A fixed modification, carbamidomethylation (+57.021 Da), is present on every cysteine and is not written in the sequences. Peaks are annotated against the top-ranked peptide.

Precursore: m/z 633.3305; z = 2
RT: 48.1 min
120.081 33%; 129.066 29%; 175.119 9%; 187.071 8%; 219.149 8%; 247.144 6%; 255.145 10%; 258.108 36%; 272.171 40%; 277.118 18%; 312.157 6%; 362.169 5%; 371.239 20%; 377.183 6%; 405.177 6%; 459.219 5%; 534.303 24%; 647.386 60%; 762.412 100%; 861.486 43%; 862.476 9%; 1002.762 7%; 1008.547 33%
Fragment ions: 175.119 -> y1 +R; 272.171 -> y2 +P; 371.239 -> y3 +V; 534.303 -> y4 +Y; 647.386 -> y5 +L; 762.412 -> y6 +D; 861.486 -> y7 +V; 1008.547 -> y8 +F; 129.066 -> b2 +AG; 258.108 -> b3 +E; 405.177 -> b4 +F; 255.145 -> y2-NH3; 377.183 -> a4; 187.071 -> internal-GE; 219.149 -> internal-FV-CO; 247.144 -> internal-FV; 277.118 -> internal-EF; 362.169 -> internal-FVD; 120.081 -> imm. F
Suggested sequence: AGEFVDLYVPR
Match probability: 99%
Other candidates: none close
Precursor mass error: +1.0 ppm; Matched intensity: 95%; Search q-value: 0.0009; Species: Homo sapiens; Precursor neutral mass: 1264.646 Da; Termini: one end was not made by the enzyme

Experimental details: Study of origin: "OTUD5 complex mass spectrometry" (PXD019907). The biological material was derived from Homo sapiens. Nuclear extracts of stable Flag-OTUD5 Hep3B cells; anti-Flag M2 bead immunoprecipitation; LC-MS/MS on Q Exactive HF (75 min gradient). The sample: strain: Hep3B; material: nuclear extract; genotype: stable Flag-OTUD5 overexpression; treatment: bait: Flag-OTUD5; medium: DMEM with 10% FBS; extract: anti-Flag M2 immunoprecipitation. The peptides result from digestion with trypsin. Instrument: Q Exactive HF, HCD.